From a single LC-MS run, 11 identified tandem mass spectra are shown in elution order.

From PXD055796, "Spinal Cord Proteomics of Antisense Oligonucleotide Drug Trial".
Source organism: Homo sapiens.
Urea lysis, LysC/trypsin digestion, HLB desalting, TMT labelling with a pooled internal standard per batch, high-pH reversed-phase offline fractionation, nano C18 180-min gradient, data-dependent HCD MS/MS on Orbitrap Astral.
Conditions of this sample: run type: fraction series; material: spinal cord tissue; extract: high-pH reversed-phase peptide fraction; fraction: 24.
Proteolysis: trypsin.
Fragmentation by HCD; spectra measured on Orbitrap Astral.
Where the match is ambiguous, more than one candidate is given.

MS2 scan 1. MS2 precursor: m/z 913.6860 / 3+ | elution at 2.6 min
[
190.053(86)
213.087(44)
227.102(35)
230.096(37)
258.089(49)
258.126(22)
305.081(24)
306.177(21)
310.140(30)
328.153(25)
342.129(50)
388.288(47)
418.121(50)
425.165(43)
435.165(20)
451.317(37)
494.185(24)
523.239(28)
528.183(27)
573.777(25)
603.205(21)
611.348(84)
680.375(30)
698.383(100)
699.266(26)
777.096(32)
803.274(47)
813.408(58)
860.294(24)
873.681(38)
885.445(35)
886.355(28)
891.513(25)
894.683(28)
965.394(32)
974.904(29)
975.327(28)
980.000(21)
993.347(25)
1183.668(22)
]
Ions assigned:
451.317 y1 +K(+304.21)
611.348 y2 +C(+57.02)
306.177 y2 2+
698.383 y3 +S
813.408 y4 +D
190.053 b1 +(+42.01)-M(+15.99)
305.081 b2 +D
680.375 y3-H2O
965.394 y15-H2O 2+
342.129 int DPE
418.121 int C(+57.02)PC(+57.02)
Rank 1: (+42.01)-M(+15.99)DPETC(+57.02)PC(+57.02)PSGGSC(+57.02)TC(+57.02)ADSC(+57.02)K(+304.21)
Estimated confidence: probable, 90%
Also possible: none
Backbone bonds with an ion: 6 of 20
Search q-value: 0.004
Protein match: Metallothionein-3 (MT3, P25713)

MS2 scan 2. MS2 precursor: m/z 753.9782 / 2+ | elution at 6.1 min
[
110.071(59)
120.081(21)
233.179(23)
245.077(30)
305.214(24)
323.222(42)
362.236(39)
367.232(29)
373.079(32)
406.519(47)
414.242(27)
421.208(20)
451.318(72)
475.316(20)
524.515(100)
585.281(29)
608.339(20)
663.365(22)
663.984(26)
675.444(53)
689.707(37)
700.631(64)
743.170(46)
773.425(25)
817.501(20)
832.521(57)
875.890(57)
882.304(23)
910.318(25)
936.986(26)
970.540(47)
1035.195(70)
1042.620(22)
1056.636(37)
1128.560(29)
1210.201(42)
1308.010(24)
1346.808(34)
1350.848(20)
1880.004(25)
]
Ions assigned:
451.318 y1 +K(+304.21)
832.521 y6
362.236 b1 +(+304.21)-G
475.316 b2 +I
675.444 b4 +IS
1056.636 b9
305.214 tag ion
Rank 1: (+304.21)-GIISPVGGAK(+304.21)
Estimated confidence: probable, 90%
Also possible: none
Backbone bonds with an ion: 4 of 9
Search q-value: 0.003
Protein match: Kinesin-like protein KIF21B (KIF21B, O75037)

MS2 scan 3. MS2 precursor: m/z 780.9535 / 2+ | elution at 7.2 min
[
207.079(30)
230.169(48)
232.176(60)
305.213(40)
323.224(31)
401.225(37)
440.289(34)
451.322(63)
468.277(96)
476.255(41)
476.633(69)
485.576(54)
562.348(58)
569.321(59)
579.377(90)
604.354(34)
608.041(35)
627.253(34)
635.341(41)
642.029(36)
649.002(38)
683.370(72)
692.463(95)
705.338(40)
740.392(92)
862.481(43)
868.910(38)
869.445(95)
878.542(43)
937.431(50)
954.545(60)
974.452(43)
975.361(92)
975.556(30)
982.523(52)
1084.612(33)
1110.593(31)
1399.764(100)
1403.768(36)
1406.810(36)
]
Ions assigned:
451.322 y1 +K(+304.21)
579.377 y2 +Q
692.463 y3 +I
878.542 y4 +W
468.277 b1 +(+304.21)-Y
569.321 b2 +T
683.370 b3 +N
869.445 b4 +W
982.523 b5 +I
1110.593 b6 +Q
562.348 y2-NH3
975.556 y5-NH3
440.289 a1
305.213 tag ion
Rank 1: (+304.21)-YTNWIQK(+304.21)
Estimated confidence: secure, 99%
Also possible: none
Backbone bonds with an ion: 6 of 6
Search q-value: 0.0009
Protein match: Kallikrein-6 (KLK6, Q92876)

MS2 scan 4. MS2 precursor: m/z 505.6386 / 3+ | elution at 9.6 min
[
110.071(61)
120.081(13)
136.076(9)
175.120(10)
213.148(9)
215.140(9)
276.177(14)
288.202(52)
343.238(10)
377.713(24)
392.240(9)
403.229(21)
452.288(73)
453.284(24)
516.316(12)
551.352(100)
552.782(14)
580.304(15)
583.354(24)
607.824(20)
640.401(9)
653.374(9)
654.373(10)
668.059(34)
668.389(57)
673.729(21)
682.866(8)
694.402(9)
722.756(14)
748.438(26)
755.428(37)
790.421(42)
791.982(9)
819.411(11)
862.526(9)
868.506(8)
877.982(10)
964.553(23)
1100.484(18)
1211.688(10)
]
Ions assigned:
175.120 y1 +R
288.202 y2 +L
403.229 y3 +D
516.316 y4 +L
653.374 y5 +H
377.713 y6 2+ +T
964.553 y8 +PL
452.288 b1 +(+304.21)-F
551.352 b2 +V
862.526 b5 +PLT
215.140 int LT
110.071 imm(H)
120.081 imm(F)
Rank 1: (+304.21)-FVPLTHLDLR
Estimated confidence: secure, 99%
Also possible: none
Backbone bonds with an ion: 8 of 9
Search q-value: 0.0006

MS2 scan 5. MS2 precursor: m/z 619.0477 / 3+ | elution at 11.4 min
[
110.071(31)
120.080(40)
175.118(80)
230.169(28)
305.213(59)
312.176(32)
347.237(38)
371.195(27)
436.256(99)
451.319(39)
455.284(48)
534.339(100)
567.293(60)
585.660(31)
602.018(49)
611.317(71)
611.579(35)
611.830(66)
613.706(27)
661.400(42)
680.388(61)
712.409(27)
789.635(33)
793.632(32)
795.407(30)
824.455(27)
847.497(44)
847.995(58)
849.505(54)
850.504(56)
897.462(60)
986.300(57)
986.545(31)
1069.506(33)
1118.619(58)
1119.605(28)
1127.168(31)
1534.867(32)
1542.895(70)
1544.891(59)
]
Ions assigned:
175.118 y1 +R
534.339 y4 +VLF
1118.619 y10
455.284 b3 2+ +(+304.21)-K(+304.21)GD
661.400 b7 2+
120.080 imm(F)
305.213 tag ion
Rank 1: (+304.21)-K(+304.21)GDLALDVLFR
Estimated confidence: probable, 90%
Also possible: none
Backbone bonds with an ion: 4 of 10
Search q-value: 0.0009
Protein match: Caspase recruitment domain-containing protein 8 (CARD8, Q9Y2G2)

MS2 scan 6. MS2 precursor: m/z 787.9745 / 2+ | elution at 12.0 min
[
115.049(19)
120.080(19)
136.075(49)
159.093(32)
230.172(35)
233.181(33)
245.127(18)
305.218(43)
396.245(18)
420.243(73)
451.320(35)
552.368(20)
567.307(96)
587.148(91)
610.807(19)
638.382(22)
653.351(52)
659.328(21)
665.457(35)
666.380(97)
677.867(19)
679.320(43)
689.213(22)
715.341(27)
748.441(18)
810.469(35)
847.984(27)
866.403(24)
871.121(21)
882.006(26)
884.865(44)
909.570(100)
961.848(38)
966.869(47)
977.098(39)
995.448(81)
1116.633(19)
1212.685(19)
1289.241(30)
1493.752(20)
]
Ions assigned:
451.320 y1 +K(+304.21)
552.368 y2 +T
665.457 y3 +I
909.570 y5 +PF
420.243 b1 +(+304.21)-D
567.307 b2 +F
666.380 b3 +V
638.382 a3
120.080 imm(F)
305.218 tag ion
Rank 1: (+304.21)-DFVPFITK(+304.21)
Estimated confidence: secure, 99%
Also possible: none
Backbone bonds with an ion: 6 of 7
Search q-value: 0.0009
Protein match: Tuberin (TSC2, P49815)

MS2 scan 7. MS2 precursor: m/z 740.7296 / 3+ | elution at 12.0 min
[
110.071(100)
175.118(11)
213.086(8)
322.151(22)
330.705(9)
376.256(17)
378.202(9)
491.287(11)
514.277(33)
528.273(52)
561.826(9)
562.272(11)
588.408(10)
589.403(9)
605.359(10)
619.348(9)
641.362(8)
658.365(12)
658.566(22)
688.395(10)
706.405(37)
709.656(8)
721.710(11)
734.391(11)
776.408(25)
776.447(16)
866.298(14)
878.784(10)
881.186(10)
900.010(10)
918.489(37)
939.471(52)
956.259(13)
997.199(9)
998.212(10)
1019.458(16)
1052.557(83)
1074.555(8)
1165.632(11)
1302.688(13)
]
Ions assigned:
175.118 y1 +R
562.272 y4 +LNC(+57.02)
776.408 y6 +TL
939.471 y7 +Y
1052.557 y8 +L
1165.632 y9 +I
1302.688 y10 +H
376.256 b1 +(+304.21)-A
605.359 b3 +QT
706.405 b4 +T
918.489 b6 +PD
528.273 b7 2+ +H
641.362 b9 2+ +IL
688.395 b4-H2O
213.086 int PD
378.202 int LYT
491.287 int ILYT
110.071 imm(H)
Rank 1: (+304.21)-AQTTPDHILYTLLNC(+57.02)R
Estimated confidence: secure, 99%
Also possible: none
Backbone bonds with an ion: 10 of 15
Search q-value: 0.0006
Protein match: Disco-interacting protein 2 homolog C (DIP2C, Q9Y2E4)

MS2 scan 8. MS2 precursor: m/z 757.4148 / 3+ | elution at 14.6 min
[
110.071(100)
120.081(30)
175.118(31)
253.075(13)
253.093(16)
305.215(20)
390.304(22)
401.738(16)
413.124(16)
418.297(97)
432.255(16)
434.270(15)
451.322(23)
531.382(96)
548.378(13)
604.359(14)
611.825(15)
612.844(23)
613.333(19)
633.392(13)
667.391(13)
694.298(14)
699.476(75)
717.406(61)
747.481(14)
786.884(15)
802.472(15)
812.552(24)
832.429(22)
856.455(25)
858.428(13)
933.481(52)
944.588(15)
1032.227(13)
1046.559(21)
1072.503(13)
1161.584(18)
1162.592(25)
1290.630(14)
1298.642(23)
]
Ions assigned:
175.118 y1 +R
432.255 y4 +VGT
717.406 y6 +WV
832.429 y7 +D
933.481 y8 +T
1046.559 y9 +I
1161.584 y10 +D
1298.642 y11 +H
418.297 b1 +(+304.21)-I
531.382 b2 +L
699.476 b4 +PA
812.552 b5 +L
612.844 b8 2+ +C(+57.02)HD
390.304 a1
253.093 int HD
413.124 int C(+57.02)HD
694.298 int PALC(+57.02)HD
110.071 imm(H)
305.215 tag ion
1162.592 y10 isotope
Rank 1: (+304.21)-ILPALC(+57.02)HDITDWVVGTR
Estimated confidence: secure, 99%
Also possible: none
Backbone bonds with an ion: 12 of 16
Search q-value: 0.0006
Protein match: Dynein axonemal assembly factor 5 (DNAAF5, Q86Y56)

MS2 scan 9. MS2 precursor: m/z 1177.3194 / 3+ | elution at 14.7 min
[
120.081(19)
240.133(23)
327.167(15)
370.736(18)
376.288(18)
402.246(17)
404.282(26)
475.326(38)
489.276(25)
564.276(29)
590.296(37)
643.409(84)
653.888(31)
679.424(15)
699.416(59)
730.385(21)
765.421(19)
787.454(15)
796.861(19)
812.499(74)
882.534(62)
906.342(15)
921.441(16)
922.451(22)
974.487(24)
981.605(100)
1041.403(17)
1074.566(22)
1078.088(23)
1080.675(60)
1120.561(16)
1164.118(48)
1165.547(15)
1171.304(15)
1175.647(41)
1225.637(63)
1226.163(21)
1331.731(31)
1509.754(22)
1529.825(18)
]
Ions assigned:
402.246 y3 +NIR
489.276 y4 +S
699.416 y6 +PI
812.499 y7 +I
1175.647 y10 +FTD
1331.731 y12 +GV
1529.825 y14 +PT
765.421 y14 2+
1225.637 y24 2+
404.282 b1 +(+304.21)-V
475.326 b2 +A
643.409 b4 +PA
882.534 b7 +PAA
981.605 b8 +V
1080.675 b9 +V
376.288 a1
1171.304 precursor-H2O 3+
240.133 int APA
120.081 imm(F)
Rank 1: (+304.21)-VAPAPAAVVPPTGPGM(+15.99)APVPTGVFTDIPISNIR
Estimated confidence: probable, 90%
Also possible: none
Backbone bonds with an ion: 13 of 32
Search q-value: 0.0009
Protein match: Dihydrolipoyllysine-residue acetyltransferase component of pyruvate dehydrogenase complex, mitochondrial (DLAT, P10515)

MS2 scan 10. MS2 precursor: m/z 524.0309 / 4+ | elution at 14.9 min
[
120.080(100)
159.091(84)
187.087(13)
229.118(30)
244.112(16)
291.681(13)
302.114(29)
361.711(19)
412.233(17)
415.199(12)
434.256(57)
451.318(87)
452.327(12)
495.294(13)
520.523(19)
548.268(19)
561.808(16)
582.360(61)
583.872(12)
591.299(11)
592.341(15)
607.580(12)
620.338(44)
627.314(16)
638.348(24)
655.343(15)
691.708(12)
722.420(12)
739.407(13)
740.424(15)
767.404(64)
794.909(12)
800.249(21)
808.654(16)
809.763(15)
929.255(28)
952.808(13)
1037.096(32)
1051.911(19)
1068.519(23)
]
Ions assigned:
451.318 y1 +K(+304.21)
582.360 y2 +M
291.681 y2 2+
740.424 y4 +GT
434.256 b1 +(+304.21)-E
620.338 b2 +W
767.404 b3 +F
1068.519 b5 +WD
722.420 y4-H2O
361.711 y4-H2O 2+
412.233 y5-H2O 2+
561.808 y8-H2O 2+
655.343 y9-NH3 2+
592.341 a2
739.407 a3
229.118 int DL
302.114 int WD
415.199 int WDL
120.080 imm(F)
159.091 imm(W)
Rank 1: (+304.21)-EWFWDLATGTMK(+304.21)
Estimated confidence: secure, 99%
Also possible: none
Backbone bonds with an ion: 7 of 11
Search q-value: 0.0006
Protein match: Hemopexin (HPX, P02790)

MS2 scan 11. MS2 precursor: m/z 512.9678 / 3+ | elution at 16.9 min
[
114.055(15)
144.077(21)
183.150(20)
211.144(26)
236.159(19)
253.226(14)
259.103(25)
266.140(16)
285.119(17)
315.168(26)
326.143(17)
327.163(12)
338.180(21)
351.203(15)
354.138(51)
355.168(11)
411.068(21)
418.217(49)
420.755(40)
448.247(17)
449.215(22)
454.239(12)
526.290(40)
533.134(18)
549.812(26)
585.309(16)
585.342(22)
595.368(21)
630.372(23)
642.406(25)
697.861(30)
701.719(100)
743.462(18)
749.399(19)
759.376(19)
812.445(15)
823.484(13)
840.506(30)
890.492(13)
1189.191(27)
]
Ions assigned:
418.217 y3 +WGR
630.372 y5 +VL
743.462 y6 +I
840.506 y7 +P
420.755 y7 2+
114.055 b1 +(+42.01)-A
285.119 b3 +GN
823.484 y7-NH3
354.138 b4-H2O
890.492 b9-NH3
259.103 int GNS
315.168 int NSL
Rank 1: (+42.01)-AGNSLVLPIVLWGR
Estimated confidence: probable, 90%
Also possible: none
Backbone bonds with an ion: 6 of 13
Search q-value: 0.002
Protein match: WD repeat-containing protein 7 (WDR7, Q9Y4E6)